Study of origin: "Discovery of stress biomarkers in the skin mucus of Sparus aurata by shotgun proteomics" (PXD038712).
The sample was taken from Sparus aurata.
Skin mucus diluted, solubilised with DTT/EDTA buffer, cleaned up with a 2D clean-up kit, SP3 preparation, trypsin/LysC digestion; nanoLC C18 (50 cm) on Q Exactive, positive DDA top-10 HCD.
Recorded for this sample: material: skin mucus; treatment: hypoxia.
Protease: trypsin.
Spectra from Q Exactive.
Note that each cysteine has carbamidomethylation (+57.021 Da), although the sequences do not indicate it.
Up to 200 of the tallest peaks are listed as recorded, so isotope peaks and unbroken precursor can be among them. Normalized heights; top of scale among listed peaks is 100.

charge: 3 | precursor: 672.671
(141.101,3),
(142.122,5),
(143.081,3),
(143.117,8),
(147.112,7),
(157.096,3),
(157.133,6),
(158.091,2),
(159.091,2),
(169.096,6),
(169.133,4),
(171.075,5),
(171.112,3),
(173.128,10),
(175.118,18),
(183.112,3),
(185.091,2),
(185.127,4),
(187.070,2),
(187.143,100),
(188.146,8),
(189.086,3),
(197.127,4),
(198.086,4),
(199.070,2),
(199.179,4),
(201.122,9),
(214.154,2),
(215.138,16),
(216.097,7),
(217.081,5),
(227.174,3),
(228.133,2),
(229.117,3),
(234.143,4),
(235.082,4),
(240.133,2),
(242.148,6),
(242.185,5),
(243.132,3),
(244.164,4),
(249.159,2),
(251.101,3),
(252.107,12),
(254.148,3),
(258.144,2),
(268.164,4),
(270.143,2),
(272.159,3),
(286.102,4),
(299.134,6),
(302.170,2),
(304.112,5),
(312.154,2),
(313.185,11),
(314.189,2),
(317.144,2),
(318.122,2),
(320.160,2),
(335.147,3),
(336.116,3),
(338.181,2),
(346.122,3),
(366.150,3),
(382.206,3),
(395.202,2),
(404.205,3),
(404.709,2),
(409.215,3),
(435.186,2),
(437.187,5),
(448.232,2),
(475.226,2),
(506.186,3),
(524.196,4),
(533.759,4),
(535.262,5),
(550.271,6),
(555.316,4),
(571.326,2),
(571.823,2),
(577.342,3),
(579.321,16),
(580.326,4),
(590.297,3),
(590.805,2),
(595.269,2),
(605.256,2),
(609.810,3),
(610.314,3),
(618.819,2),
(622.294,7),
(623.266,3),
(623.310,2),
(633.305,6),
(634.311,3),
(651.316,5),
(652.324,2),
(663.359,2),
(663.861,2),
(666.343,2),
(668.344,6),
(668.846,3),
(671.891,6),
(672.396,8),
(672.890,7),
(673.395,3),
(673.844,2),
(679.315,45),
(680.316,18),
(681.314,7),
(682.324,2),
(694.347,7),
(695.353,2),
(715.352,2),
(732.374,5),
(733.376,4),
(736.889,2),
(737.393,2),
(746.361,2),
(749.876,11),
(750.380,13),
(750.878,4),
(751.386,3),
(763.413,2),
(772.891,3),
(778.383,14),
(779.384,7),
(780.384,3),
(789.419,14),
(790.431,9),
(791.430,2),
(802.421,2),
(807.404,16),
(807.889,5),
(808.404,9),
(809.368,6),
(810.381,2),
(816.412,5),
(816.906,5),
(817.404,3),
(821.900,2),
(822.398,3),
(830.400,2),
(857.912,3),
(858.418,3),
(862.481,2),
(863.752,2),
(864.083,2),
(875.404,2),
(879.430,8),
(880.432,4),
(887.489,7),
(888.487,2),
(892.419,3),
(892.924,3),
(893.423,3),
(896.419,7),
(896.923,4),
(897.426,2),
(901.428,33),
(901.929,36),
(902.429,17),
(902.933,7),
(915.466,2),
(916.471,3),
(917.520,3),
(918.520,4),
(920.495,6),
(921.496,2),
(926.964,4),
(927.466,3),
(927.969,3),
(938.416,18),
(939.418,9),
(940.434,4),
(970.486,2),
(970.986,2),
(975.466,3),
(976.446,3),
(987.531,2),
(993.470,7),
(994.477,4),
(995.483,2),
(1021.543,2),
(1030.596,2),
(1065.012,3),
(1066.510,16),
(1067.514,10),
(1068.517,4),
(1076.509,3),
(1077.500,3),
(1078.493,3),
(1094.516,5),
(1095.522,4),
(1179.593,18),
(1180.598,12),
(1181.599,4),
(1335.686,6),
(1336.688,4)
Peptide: TISTDYGVLKEDDGIAYR (confidence 99%)
Mods: none | Backbone bonds with an ion: 13 of 17 | Protein: Peroxiredoxin-1 (PRDX1, A0A671UQR2) | Residues: 111-128 | Order not fixed by the main ion series: T1-I2, T4-D5, G7-V8, G14-I15
Marked peaks: int(GI-CO) = 143.117; int(GV) = 157.096; int(IA-CO) = 157.133; y(1)-NH3+ = 158.091; int(ST-H2O) = 171.075; int(GI) = 171.112; int(IS-CO) = 173.128; y(1)+ = 175.118; int(IS-H2O) = 183.112; int(IA) = 185.127; a(2)+ = 187.143; a(2)+ M+1 = 188.146; int(ST) = 189.086; b(2)-H2O+ = 197.127; int(TD-H2O) = 199.070; int(IS) = 201.122; b(2)+ = 215.138; int(TD) = 217.081; int(KE-H2O) = 240.133; int(GIA) = 242.148; int(LK) = 242.185; int(KE) = 258.144; int(STD-H2O) = 286.102; b(3)+ = 302.170; int(STD) = 304.112; int(YGV) = 320.160; int(DYG) = 336.116; y(2)+ = 338.181; y(3)+ = 409.215; int(DYGV) = 435.186; y(9)++ = 533.759; y(5)+ = 579.321; y(5)+ M+1 = 580.326; y(10)++ = 590.297; y(12)++ = 668.344; y(12)++ M+1 = 668.846; y(6)+ = 694.347; y(6)+ M+1 = 695.353; y(13)++ = 749.876; y(13)++ M+1 = 750.380; y(13)++ M+2 = 750.878; y(13)++ M+3 = 751.386; y(7)+ = 809.368; y(15)++ = 857.912; y(15)++ M+1 = 858.418; y(16)-H2O++ = 892.419; y(16)-H2O++ M+1 = 892.924; y(16)-H2O++ M+2 = 893.423; y(16)++ = 901.428; y(16)++ M+1 = 901.929; y(16)++ M+2 = 902.429; y(16)++ M+3 = 902.933; y(8)+ = 938.416; y(8)+ M+1 = 939.418; y(9)+ = 1066.510; y(9)+ M+1 = 1067.514; y(9)+ M+2 = 1068.517; y(10)+ = 1179.593; y(10)+ M+1 = 1180.598; y(10)+ M+2 = 1181.599; y(12)+ = 1335.686; y(12)+ M+1 = 1336.688